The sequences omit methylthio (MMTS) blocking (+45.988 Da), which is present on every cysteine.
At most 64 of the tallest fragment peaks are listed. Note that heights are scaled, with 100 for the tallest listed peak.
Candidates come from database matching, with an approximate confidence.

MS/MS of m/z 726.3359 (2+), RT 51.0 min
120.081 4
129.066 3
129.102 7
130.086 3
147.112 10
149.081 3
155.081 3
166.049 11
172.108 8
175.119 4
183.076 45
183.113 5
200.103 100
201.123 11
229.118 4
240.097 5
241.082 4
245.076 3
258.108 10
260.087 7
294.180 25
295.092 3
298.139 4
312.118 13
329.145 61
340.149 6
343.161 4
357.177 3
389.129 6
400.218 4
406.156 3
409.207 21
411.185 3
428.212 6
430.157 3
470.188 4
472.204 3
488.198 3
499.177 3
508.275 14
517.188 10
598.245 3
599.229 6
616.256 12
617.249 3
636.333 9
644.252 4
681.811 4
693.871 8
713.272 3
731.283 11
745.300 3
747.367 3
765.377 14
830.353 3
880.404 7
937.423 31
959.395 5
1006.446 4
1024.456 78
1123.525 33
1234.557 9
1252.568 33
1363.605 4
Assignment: AQEVSGDEQVDFK (prob. 0.99)
Modifications: none
Theoretical neutral mass: 1450.6576 Da
Backbone bonds with an ion: 11 of 12
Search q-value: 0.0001
Observed mass: 1450.657 Da
Ion assignments:
120.081 imm(F)
129.102 y1-H2O
130.086 y1-NH3
147.112 y1
172.108 a2
183.076 b2-NH3
200.103 b2
201.123 EV-CO internal
229.118 EV internal
240.097 QE-H2O internal
245.076 DE internal
258.108 QE internal
260.087 SGD internal
294.180 y2
312.118 b3-NH3
329.145 b3
343.161 QVD internal
357.177 QEV internal
389.129 SGDE internal
400.218 a4
409.207 y3
411.185 b4-NH3
428.212 b4
430.157 GDEQ internal
472.204 DEQV internal
508.275 y4
636.333 y5
681.811 y12-H2O^2
747.367 y6-H2O
765.377 y6
880.404 y7
937.423 y8
1006.446 y9-H2O
1024.456 y9
1123.525 y10
1234.557 y11-H2O
1252.568 y11
1363.605 y12-NH3

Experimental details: The sample material stems from Marchantia polymorpha. Digestion: trypsin. Peptides were fragmented with HCD and the spectra were recorded on Orbitrap Exploris 480.